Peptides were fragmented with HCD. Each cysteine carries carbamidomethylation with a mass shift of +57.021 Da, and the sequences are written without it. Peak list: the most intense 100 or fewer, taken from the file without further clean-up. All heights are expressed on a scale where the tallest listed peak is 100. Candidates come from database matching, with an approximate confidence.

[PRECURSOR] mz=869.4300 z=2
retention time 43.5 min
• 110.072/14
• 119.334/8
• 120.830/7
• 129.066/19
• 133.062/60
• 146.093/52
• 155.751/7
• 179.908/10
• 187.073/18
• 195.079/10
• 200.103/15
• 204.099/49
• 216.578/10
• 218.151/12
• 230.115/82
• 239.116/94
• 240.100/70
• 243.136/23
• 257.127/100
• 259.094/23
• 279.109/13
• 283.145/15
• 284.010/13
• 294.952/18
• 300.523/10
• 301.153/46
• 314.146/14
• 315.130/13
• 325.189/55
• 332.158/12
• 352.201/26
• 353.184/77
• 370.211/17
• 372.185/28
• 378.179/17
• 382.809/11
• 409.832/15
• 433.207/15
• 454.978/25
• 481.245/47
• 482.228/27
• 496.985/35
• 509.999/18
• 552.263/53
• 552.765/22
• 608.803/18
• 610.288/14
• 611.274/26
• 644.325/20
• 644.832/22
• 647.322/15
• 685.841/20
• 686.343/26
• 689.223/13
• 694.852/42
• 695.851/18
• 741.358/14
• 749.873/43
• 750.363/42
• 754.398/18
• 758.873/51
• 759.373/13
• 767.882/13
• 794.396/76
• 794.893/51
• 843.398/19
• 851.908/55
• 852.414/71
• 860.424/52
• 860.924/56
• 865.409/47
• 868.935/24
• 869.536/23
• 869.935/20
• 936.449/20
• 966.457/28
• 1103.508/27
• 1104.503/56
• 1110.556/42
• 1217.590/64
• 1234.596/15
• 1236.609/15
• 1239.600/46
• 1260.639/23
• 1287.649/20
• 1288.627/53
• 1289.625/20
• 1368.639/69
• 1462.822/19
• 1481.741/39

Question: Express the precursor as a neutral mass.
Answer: Using (m/z − 1.00728) × 2, the mass is 1736.845 Da.

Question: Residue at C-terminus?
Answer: Residue: asparagine (N).

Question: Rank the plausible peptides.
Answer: QQIEELENHLATQAN [very high, 99%]

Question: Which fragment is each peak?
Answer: 257.127: b2 | 239.116: b2-18 | 230.115: internal TQ | 353.184: b3-17 | 794.396: b14-18(2+) | 852.414: b7-18 | 240.100: b2-17 | 1368.639: y12 | 1217.590: b10-17 | 133.062: y1 | 1104.503: b9-17 | 860.924: precursor-18(2+) iso1 | 1288.627: b11-17 | 552.263: b9-18(2+) | 860.424: precursor-18(2+) | 794.893: b14-18(2+) iso1 | 758.873: b13-18(2+) | 204.099: y2 | 481.245: b4-18 | 1239.600: y11 | 301.153: internal ATQ | 1110.556: y10 | 694.852: b12-18(2+) | 1481.741: y13 | 966.457: b8-18 | 482.228: b4-17 | 1103.508: b9-18 | 611.274: b5-17 | 352.201: b3-18 | 243.136: internal IE | 259.094: internal EE | 644.832: b11-18(2+) iso1 | 552.765: b9-18(2+) iso1 | 1289.625: b11-17 iso1 | 644.325: b11-18(2+) | 1287.649: b11-18 | 608.803: b10-18(2+) | 187.073: y2-17 | 754.398: y7 | 370.211: b3 | 1234.596: b10 | 200.103: internal QA | 433.207: y4 | 610.288: b5-18 | 314.146: y3-18 | 741.358: y13(2+) | 110.072: immonium H | 759.373: b13-18(2+) iso1 | 767.882: b13(2+) | 315.130: y3-17 | 332.158: y3

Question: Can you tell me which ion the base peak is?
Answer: At m/z 257.127 the ion is b2, which denotes the first 2 residues (QQ), charge 1+.